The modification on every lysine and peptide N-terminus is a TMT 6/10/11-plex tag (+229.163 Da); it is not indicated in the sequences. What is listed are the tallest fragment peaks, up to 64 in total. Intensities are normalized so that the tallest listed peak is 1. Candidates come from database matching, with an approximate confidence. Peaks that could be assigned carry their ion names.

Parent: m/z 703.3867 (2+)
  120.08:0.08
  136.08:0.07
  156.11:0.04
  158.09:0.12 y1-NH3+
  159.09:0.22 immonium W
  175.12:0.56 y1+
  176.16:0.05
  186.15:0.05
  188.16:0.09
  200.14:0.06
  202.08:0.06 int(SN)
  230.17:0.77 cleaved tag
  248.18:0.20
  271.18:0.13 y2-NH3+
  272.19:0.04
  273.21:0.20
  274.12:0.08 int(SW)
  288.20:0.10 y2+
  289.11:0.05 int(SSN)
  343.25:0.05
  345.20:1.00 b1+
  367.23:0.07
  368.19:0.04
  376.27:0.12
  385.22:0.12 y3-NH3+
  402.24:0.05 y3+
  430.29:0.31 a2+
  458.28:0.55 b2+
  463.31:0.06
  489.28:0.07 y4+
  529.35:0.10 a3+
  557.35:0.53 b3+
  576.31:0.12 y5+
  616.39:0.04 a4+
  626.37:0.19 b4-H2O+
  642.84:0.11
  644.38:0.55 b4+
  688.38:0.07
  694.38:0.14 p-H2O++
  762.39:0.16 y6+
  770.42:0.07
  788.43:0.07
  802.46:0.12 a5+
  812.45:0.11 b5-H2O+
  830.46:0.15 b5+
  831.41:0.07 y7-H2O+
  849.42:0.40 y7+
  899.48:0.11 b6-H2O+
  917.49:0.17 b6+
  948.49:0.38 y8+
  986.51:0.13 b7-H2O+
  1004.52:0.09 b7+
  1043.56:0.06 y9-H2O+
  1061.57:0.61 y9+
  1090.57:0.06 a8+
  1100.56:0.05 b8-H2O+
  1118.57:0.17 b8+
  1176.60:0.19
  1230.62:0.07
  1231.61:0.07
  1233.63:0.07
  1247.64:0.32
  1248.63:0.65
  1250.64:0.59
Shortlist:
- DIVSWSSNLR, 99%
Precursor mass error: +1.7 ppm
Share of listed intensity explained: 71%
Bonds covered: 9 of 9
Species: Drosophila melanogaster
Observed mass: 1404.759 Da
Order not shown by the fragments: none

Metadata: organism=Drosophila melanogaster. The sample: run type: fraction series; strain: w1118; material: thorax (skeletal muscle), male; mixed conditions: age 1 week and 8 weeks; fraction: 2. The sample was digested using trypsin. The fragmentation method was HCD, and the measurements were made on Orbitrap Fusion.